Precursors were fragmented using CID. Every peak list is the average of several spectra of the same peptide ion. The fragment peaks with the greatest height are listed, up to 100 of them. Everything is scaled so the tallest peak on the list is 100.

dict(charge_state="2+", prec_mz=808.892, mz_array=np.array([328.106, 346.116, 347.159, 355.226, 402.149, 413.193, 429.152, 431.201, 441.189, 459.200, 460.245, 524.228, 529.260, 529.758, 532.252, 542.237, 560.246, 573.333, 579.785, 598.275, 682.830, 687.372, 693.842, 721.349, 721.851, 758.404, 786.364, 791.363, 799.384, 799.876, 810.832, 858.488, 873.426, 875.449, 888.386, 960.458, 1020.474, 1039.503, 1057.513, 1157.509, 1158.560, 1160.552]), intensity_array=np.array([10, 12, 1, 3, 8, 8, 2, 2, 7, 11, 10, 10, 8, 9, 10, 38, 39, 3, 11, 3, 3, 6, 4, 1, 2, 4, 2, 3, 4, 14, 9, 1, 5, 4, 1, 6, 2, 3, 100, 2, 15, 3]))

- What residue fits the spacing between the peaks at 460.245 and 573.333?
  Delta = 113.088; match: leucine or isoleucine (L/I) (residue mass 113.084).

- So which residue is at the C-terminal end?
  R = arginine.

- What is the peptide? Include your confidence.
  ESELTPSN[Deamidated]ANILDGR
ID confidence: high, 99%

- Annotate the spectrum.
  347.159 [y3]; 460.245 [y4]; 573.333 [y5]; 687.372 [y6]; 758.404 [y7]; 873.426 [y8]; 960.458 [y9]; 1057.513 [y10]; 529.260 [y10²⁺]; 1158.560 [y11]; 579.785 [y11²⁺]; 346.116 [b3]; 459.200 [b4]; 560.246 [b5]; 1157.509 [b11]; 1039.503 [y10-H2O]; 328.106 [b3-H2O]; 441.189 [b4-H2O]; 542.237 [b5-H2O]; 431.201 [a4]; 532.252 [a5]; 799.876 [precursor-H2O²⁺]; 598.275 [PSN[Deamidated]ANI internal]; 529.758 [y10²⁺ 13C]

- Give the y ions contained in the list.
  y3, y4, y5, y6, y7, y8, y9, y10 and y11.

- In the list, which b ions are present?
  b3, b4, b5 and b11.

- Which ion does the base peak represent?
  Assignment for m/z 1057.513: y10, i.e. the last 10 residues (PSNANILDGR), charge 1+.